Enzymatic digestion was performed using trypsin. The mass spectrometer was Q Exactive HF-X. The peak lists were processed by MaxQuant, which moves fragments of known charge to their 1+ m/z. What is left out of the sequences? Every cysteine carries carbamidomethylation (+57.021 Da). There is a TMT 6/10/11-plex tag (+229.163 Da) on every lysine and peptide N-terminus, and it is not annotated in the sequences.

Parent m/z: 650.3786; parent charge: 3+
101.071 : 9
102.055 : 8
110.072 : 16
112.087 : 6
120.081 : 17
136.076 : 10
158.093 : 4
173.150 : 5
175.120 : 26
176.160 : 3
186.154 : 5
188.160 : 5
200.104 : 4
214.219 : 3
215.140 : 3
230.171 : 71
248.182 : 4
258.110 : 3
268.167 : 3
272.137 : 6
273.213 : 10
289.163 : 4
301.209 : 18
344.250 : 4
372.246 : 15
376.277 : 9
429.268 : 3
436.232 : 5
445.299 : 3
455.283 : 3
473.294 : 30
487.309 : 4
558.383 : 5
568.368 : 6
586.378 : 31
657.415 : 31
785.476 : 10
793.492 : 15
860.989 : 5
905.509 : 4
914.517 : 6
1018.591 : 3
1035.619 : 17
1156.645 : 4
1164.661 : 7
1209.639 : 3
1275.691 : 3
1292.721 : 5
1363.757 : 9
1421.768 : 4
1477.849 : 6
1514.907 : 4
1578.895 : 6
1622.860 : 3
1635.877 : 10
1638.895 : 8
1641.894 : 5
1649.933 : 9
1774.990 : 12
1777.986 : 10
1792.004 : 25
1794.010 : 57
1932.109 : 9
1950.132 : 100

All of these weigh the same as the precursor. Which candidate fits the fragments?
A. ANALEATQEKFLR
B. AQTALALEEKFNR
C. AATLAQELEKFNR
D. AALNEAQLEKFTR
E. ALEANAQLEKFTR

Answer C: AATLAQELEKFNR.

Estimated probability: 0.99
Interpreted peaks:
230.171 → whole tag
586.378 → b4
657.415 → b5
473.294 → b3
175.120 → y1
301.209 → b1
1035.619 → y6
120.081 → Imm-F
372.246 → b2
793.492 → y4
273.213 → a1
785.476 → b6
1363.757 → y9
101.071 → Imm-Q
102.055 → Imm-E
1164.661 → y7
112.087 → Imm-R-NH3
914.517 → b7
568.368 → b4-H2O
272.137 → y2-NH3
1292.721 → y8
436.232 → y3
558.383 → a4
158.093 → y1-NH3
905.509 → y5-NH3
200.104 → int(AQ)
289.163 → y2
487.309 → int(EK)
1156.645 → b9
344.250 → a2
1275.691 → y8-NH3
455.283 → b3-H2O
215.140 → int(TL)
258.110 → int(QE)
1018.591 → y6-NH3
445.299 → a3